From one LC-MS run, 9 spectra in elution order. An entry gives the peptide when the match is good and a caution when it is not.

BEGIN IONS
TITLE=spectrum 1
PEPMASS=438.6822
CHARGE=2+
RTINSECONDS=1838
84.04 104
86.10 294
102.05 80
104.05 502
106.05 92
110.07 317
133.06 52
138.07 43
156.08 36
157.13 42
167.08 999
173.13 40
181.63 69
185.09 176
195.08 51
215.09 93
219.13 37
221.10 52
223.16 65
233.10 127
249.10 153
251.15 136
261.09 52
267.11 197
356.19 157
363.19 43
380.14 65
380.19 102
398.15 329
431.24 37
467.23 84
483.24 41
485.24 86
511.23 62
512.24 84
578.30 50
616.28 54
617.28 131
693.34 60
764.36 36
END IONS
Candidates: {"EMMEHLS": "80%"}
Precursor neutral mass: 875.350 Da
Identified fragments:
  106.05 y1
  219.13 y2
  356.19 y3
  485.24 y4
  616.28 y5
  261.09 b2
  467.23 y4-H2O
  102.05 a1
  233.10 a2
  380.14 int MEH-H2O
  380.19 int EHL
  398.15 int MEH
  511.23 int MEHL
  84.04 immonium E-H2O
  86.10 immonium L/I
  104.05 immonium M
  110.07 immonium H

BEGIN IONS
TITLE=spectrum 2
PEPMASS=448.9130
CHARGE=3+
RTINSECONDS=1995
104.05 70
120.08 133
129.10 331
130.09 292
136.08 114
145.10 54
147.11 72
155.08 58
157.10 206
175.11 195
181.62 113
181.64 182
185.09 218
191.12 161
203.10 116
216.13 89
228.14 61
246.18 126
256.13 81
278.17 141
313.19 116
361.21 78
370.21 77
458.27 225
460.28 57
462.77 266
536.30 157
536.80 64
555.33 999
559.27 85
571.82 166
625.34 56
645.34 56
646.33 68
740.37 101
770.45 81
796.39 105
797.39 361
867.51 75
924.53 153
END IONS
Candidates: {"TTAFGPSKPPVSR": "99%"}
Intensity explained: 54%
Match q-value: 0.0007
Precursor neutral mass: 1343.717 Da
Identified fragments:
  458.27 y4
  555.33 y5
  278.17 y5++
  770.45 y7
  867.51 y8
  924.53 y9
  462.77 y9++
  536.30 y10++
  571.82 y11++
  203.10 b2
  185.09 b2-H2O
  256.13 b3-H2O
  175.11 a2
  155.08 int GP
  216.13 int SK
  313.19 int PSK
  370.21 int GPSK
  120.08 immonium F

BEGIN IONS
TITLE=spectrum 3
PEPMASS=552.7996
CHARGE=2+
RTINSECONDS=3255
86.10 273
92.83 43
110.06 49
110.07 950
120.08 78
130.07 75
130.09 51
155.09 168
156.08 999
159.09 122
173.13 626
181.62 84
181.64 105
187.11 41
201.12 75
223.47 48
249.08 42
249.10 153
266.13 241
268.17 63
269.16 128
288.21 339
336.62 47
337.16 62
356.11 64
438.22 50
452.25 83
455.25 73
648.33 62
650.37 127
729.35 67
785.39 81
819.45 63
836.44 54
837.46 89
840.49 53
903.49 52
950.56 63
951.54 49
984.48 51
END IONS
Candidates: {"HQATIVWLH": "50%", "HQATLVWLH": "50%"}
I/L variants: identical fragment masses.
Precursor neutral mass: 1103.585 Da
Identified fragments, taking the likeliest candidate:
  156.08 y1
  269.16 y2
  455.25 y3
  266.13 b2
  438.22 b4
  650.37 b6
  249.10 b2-NH3
  86.10 immonium L/I
  110.07 immonium H
  159.09 immonium W

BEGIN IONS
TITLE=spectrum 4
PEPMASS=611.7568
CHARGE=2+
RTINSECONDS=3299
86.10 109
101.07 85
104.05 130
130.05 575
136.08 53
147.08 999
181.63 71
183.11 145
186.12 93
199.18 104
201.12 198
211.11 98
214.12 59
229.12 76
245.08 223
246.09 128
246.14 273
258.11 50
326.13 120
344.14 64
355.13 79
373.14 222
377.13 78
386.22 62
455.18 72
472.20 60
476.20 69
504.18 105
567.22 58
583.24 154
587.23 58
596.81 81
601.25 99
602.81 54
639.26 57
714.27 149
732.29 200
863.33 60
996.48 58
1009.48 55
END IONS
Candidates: {"EVDEQMMNVQ": "99%"}
Intensity explained: 81%
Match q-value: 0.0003
Precursor neutral mass: 1221.499 Da
Identified fragments:
  147.08 y1
  246.14 y2
  229.12 b2
  344.14 b3
  601.25 b5
  732.29 b6
  863.33 b7
  130.05 y1-NH3
  211.11 b2-H2O
  326.13 b3-H2O
  455.18 b4-H2O
  583.24 b5-H2O
  714.27 b6-H2O
  201.12 a2
  186.12 int NV-CO
  214.12 int NV
  245.08 int DE
  246.09 int MN
  258.11 int EQ
  355.13 int DEQ-H2O
  373.14 int DEQ
  377.13 int MMN
  472.20 int VDEQ
  504.18 int DEQM
  101.07 immonium Q
  104.05 immonium M

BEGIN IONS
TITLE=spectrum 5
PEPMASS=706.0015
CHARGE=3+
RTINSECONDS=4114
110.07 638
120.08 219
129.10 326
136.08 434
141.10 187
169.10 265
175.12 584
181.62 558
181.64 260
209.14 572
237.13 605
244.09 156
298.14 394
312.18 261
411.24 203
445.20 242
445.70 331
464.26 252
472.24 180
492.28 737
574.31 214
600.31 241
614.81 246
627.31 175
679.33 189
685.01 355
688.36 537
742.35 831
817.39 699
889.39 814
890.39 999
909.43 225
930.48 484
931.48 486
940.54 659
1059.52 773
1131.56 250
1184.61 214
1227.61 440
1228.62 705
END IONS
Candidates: {"HVINYDM(+15.99)PAEIENYVHR": "99%"}
Intensity explained: 57%
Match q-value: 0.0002
Precursor neutral mass: 2114.983 Da
Identified fragments:
  175.12 y1
  312.18 y2
  411.24 y3
  574.31 y4
  688.36 y5
  817.39 y6
  930.48 y7
  1059.52 y8
  1227.61 y10
  237.13 b2
  464.26 b4
  742.35 b6
  889.39 b7
  445.20 b7++
  209.14 a2
  141.10 int PA-CO
  169.10 int PA
  244.09 int EN
  298.14 int PAE
  110.07 immonium H
  136.08 immonium Y

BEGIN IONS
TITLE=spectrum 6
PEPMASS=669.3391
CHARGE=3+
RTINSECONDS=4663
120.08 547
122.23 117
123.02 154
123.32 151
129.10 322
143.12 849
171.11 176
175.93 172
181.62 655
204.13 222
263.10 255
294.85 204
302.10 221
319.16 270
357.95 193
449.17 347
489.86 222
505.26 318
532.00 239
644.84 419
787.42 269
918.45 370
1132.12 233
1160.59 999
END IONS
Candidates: {"GIFDADVKPSGETAISVDGK": "90%"}
Intensity explained: 63%
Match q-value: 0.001
Precursor neutral mass: 2004.995 Da
Identified fragments:
  204.13 y2
  319.16 y3
  505.26 y5
  1160.59 y12
  644.84 y13++
  918.45 y18++
  171.11 b2
  129.10 y1-H2O
  143.12 a2
  263.10 int FD
  302.10 int DAD
  120.08 immonium F

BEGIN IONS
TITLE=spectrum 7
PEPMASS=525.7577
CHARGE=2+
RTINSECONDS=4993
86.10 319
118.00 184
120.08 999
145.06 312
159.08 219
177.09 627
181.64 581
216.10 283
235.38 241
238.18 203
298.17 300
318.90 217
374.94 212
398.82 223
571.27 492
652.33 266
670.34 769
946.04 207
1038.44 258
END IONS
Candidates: {"SPISADVFGSA": "90%"}
Intensity explained: 66%
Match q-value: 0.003
Precursor neutral mass: 1049.501 Da
Identified fragments:
  177.09 y2
  298.17 b3
  571.27 b6
  670.34 b7
  159.08 y2-H2O
  216.10 y3-H2O
  652.33 b7-H2O
  145.06 int GS
  86.10 immonium L/I
  120.08 immonium F

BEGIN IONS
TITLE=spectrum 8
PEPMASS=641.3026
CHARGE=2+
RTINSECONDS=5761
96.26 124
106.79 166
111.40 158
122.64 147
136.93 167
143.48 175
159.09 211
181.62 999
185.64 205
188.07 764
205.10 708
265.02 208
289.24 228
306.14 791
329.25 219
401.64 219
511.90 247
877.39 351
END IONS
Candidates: {"EPAYSSELVTW": "90%"}
Intensity explained: 34%
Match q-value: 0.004
Precursor neutral mass: 1280.591 Da
Identified fragments:
  205.10 y1
  306.14 y2
  877.39 b8
  159.09 immonium W

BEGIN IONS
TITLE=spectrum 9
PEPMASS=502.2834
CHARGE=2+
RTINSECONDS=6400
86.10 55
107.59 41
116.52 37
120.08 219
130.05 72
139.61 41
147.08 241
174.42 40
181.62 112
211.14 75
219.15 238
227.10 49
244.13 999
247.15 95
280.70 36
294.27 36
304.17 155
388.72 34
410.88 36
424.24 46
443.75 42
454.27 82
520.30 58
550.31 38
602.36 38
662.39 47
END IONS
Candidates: {"FVGFVPLPQ": "99%"}
Intensity explained: 78%
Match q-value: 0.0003
Precursor neutral mass: 1002.552 Da
Identified fragments:
  147.08 y1
  244.13 y2
  454.27 y4
  247.15 b2
  304.17 b3
  550.31 b5
  130.05 y1-NH3
  227.10 y2-NH3
  219.15 a2
  211.14 int PL
  86.10 immonium L/I
  120.08 immonium F

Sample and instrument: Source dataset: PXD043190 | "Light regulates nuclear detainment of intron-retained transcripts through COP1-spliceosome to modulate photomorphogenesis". Origin (species): Arabidopsis thaliana. Recorded for this sample: genotype: DCS2 overexpression (YFP tag); treatment: immunoprecipitation bait DCS2 (YFP tag). Proteins were proteolysed with trypsin. Fragmentation was carried out by HCD, with Orbitrap Fusion as the instrument.